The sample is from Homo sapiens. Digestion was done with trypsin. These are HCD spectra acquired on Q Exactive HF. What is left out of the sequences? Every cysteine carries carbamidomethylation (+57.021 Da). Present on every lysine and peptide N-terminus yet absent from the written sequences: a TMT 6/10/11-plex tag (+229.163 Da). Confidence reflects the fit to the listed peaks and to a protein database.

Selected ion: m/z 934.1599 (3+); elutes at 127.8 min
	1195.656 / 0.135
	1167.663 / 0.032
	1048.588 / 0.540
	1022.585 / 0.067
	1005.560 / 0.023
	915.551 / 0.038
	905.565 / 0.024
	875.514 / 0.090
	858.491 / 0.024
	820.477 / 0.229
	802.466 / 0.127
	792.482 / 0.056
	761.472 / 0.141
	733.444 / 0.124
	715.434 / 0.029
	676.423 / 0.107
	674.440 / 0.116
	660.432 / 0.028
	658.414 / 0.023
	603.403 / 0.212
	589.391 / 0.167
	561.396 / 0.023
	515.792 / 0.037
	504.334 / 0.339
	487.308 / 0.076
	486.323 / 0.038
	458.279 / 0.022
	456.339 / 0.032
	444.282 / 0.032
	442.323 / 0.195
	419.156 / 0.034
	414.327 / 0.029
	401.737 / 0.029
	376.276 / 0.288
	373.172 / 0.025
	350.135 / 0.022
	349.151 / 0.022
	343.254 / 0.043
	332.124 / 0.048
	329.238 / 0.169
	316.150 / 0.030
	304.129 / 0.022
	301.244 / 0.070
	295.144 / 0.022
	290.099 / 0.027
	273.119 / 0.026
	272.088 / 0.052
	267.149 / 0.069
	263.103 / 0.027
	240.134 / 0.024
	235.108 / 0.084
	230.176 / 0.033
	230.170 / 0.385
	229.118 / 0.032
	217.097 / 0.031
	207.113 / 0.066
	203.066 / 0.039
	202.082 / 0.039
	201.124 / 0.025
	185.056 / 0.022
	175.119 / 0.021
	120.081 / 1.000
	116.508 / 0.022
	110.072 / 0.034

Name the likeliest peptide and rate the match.
VIFSGSLDFFSDSFFNSAVQK
Conf.: 0.99
Alternative assignments: nothing close

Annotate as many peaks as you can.
- immonium F, 120.081
- int(SD-H2O), 185.056
- int(SL), 201.124
- int(NS), 202.082
- int(SD), 203.066
- int(FS-CO), 207.113
- int(FS-H2O), 217.097
- int(LD), 229.118
- intact tag, 230.170
- int(FS), 235.108
- int(DF), 263.103
- int(FF-CO), 267.149
- int(SDS-H2O), 272.088
- int(NSA), 273.119
- int(SDS), 290.099
- int(FF), 295.144
- a1, 301.244
- int(SLD), 316.150
- b1, 329.238
- int(FSD-H2O), 332.124
- int(FNS), 349.151
- int(FSD), 350.135
- int(GSLD), 373.172
- y1, 376.276
- a2, 414.327
- b2, 442.323
- y2-H2O, 486.323
- y2-NH3, 487.308
- y2, 504.334
- a3, 561.396
- b3, 589.391
- y3, 603.403
- b4-H2O, 658.414
- y4, 674.440
- b4, 676.423
- b5-H2O, 715.434
- b5, 733.444
- y5, 761.472
- a6, 792.482
- b6-H2O, 802.466
- b6, 820.477
- y6-NH3, 858.491
- y6, 875.514
- b7-H2O, 915.551
- y7-NH3, 1005.560
- y7, 1022.585
- b8, 1048.588
- a9, 1167.663
- b9, 1195.656

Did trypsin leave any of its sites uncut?
It has none.